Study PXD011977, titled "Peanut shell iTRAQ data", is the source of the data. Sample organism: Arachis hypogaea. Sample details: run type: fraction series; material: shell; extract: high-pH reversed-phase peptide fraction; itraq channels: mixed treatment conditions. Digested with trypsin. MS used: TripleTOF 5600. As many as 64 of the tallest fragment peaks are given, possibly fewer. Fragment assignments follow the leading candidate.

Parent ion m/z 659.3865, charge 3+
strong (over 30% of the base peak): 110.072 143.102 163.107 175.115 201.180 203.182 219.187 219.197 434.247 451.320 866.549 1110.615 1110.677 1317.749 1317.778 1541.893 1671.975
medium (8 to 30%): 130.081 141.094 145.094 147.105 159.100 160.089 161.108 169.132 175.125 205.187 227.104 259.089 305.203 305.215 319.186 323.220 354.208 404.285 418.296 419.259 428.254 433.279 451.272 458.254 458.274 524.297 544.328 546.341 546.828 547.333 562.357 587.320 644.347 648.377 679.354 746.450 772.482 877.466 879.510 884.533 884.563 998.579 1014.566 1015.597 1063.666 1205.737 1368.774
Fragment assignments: 458.274 is y4 | 587.320 is y5 +E | 884.533 is y8 +LLA | 1110.615 is y10 +PE | 434.247 is b1 +[iTRAQ8plex]-E | 866.549 is b2 +K[iTRAQ8plex] | 546.828 is b4++ +PE | 1205.737 is b5 +L | 354.208 is y3-NH3 | 305.215 is intact tag
First choice: [iTRAQ8plex]-EK[iTRAQ8plex]PELLAESPVR, 0.99
Modifications: an iTRAQ 8-plex tag on the N-terminus and an iTRAQ 8-plex tag on K2
Theoretical neutral mass: 1975.1563 Da
Precursor mass error: -9.4 ppm
Intensity explained: 20%
Backbone bonds with an ion: 6 of 11
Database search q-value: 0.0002
Observed mass: 1975.138 Da